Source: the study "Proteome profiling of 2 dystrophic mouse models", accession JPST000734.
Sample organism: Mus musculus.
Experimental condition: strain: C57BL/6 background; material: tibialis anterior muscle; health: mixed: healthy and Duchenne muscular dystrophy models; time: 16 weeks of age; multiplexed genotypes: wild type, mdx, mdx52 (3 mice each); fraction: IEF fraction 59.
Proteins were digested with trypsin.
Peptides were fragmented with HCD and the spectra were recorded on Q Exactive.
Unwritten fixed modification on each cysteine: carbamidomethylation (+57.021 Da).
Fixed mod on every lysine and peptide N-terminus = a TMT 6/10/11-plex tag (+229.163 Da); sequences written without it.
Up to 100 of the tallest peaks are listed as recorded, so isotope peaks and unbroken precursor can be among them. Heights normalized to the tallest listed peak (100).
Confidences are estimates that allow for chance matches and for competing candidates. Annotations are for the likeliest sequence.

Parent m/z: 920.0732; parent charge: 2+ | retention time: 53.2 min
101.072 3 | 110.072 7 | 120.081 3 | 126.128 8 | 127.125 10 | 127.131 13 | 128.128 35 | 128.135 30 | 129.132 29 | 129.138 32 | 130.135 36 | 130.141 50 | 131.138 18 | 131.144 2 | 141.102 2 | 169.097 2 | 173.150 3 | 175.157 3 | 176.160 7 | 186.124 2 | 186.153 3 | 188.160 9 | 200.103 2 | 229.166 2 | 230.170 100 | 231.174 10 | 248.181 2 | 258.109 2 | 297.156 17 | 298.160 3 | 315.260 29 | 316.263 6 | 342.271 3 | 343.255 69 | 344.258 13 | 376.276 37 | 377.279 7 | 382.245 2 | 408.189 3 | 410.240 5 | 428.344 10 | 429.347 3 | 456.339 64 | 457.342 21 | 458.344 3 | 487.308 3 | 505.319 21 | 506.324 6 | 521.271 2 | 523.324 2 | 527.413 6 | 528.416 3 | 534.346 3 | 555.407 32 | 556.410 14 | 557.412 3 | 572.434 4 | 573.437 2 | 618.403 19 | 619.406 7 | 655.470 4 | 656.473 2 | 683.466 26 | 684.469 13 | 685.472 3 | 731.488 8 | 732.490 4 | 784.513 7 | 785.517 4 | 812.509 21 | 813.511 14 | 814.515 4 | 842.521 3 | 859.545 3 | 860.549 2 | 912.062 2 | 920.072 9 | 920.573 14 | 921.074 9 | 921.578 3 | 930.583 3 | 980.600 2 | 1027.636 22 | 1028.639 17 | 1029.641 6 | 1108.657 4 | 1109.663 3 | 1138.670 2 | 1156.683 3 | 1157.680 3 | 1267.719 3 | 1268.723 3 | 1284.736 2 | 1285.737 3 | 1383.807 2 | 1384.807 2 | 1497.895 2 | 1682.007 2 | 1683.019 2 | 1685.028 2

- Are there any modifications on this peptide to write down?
  No reportable modification.

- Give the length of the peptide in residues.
  The peptide has 12 residues.

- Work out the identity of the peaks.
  {"376.276": "y1", "505.319": "y2", "618.403": "y3", "731.488": "y4", "859.545": "y5", "930.583": "y6", "1027.636": "y7", "1156.683": "y8", "1284.736": "y9", "1383.807": "y10", "343.255": "b1", "456.339": "b2", "555.407": "b3", "683.466": "b4", "812.509": "b5", "980.600": "b7", "1108.657": "b8", "487.308": "y2-H2O", "842.521": "y5-NH3", "1138.670": "y8-H2O", "1267.719": "y9-NH3", "315.260": "a1", "428.344": "a2", "527.413": "a3", "655.470": "a4", "784.513": "a5", "920.072": "precursor++", "141.102": "int. PA-CO", "169.097": "int. PA", "200.103": "int. AQ", "258.109": "int. QE", "297.156": "int. PAQ", "410.240": "int. PAQI", "523.324": "int. PAQII", "101.072": "Imm-Q", "230.170": "tag ion", "126.128": "reporter", "127.125": "reporter", "127.131": "reporter", "128.128": "reporter", "128.135": "reporter", "129.132": "reporter", "129.138": "reporter", "130.135": "reporter", "130.141": "reporter", "131.138": "reporter", "131.144": "reporter", "231.174": "tag ion 13C", "298.160": "int. PAQ 13C", "316.263": "a1 13C", "344.258": "b1 13C", "377.279": "y1 13C", "429.347": "a2 13C", "457.342": "b2 13C", "458.344": "b2 13C2", "506.324": "y2 13C", "528.416": "a3 13C", "556.410": "b3 13C", "557.412": "b3 13C2", "619.406": "y3 13C", "656.473": "a4 13C", "684.469": "b4 13C", "685.472": "b4 13C2", "732.490": "y4 13C", "785.517": "a5 13C", "813.511": "b5 13C", "814.515": "b5 13C2", "860.549": "y5 13C", "920.573": "precursor++ 13C", "921.074": "precursor++ 13C2", "921.578": "precursor++ 13C3", "1028.639": "y7 13C", "1029.641": "y7 13C2", "1109.663": "b8 13C", "1157.680": "y8 13C", "1268.723": "y9-NH3 13C", "1285.737": "y9 13C", "1384.807": "y10 13C"}

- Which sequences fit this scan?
  1. LLVQEPAQIIEK (confident, 99%)

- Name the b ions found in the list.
  b1, b2, b3, b4, b5, b7 and b8.

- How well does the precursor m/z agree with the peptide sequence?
  The theoretical value, m/z 920.0714, yields a relative error of +1.9 ppm.